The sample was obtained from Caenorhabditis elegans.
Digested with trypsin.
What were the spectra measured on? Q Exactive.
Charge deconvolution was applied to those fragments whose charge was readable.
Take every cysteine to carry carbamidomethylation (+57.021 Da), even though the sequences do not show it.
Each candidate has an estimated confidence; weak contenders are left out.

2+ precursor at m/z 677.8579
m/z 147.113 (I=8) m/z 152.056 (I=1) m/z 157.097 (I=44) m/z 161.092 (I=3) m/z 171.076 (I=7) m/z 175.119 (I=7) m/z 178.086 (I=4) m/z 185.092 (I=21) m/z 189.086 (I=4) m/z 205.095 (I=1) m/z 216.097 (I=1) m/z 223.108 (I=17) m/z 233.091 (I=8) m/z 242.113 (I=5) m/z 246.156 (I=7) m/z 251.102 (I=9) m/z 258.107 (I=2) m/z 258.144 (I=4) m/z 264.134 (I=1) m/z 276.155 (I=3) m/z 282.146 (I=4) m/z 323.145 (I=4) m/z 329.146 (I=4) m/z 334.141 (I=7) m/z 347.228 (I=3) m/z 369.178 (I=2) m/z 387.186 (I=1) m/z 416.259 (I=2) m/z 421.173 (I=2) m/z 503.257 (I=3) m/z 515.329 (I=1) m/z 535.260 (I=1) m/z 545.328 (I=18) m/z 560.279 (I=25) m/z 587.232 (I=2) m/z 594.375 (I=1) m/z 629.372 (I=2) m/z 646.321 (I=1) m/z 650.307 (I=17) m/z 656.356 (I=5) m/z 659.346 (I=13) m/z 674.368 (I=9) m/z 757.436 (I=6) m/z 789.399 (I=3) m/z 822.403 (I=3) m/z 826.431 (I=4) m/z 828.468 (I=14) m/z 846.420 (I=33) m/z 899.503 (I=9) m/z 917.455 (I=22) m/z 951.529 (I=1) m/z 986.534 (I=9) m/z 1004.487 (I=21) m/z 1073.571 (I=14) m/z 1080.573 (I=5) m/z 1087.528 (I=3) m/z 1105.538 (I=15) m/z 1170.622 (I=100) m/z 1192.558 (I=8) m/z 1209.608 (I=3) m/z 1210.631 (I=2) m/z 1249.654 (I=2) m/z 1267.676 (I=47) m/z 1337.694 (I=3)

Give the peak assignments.
y1 +R: 175.119
y3 +QL: 416.259
y4 +V: 515.329
y5 +N: 629.372
y6 +Q: 757.436
y7 +A: 828.468
y8 +A: 899.503
y9 +S: 986.534
y10 +S: 1073.571
y11 +P: 1170.622
y12 +P: 1267.676
b2 +SP: 185.092
b3 +P: 282.146
b4 +S: 369.178
y12-H2O: 1249.654
b3-H2O: 264.134
a2: 157.097

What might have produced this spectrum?
SPPSSAAQNVQLR [high]

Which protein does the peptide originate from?
Cullin-associated NEDD8-dissociated protein 1 (cand-1, G5ED41), residues 226 to 238.